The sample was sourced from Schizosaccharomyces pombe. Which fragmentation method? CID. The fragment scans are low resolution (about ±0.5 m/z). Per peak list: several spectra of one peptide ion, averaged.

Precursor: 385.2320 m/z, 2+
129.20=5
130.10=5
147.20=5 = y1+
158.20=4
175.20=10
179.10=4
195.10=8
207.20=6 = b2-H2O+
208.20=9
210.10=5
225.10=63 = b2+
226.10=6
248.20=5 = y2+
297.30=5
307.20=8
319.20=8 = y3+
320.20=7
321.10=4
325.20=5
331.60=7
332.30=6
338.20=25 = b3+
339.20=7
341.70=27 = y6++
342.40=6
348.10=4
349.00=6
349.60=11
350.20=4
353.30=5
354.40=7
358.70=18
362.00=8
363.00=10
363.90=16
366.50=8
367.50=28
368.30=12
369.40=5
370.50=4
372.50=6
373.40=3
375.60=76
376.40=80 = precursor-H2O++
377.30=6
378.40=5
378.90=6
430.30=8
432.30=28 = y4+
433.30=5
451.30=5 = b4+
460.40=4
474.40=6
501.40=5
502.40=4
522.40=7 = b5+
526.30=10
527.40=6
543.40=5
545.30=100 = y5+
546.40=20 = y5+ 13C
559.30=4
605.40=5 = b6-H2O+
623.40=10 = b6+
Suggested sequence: SHILATK, probability 99%
Chemical formula: C34H60N10O10 | Theoretical neutral mass: 768.4494 Da | Explained intensity: 49% | Backbone bonds with an ion: 6 of 6 | Source protein: T-complex protein 1 subunit epsilon (cct5, Q9UTM4)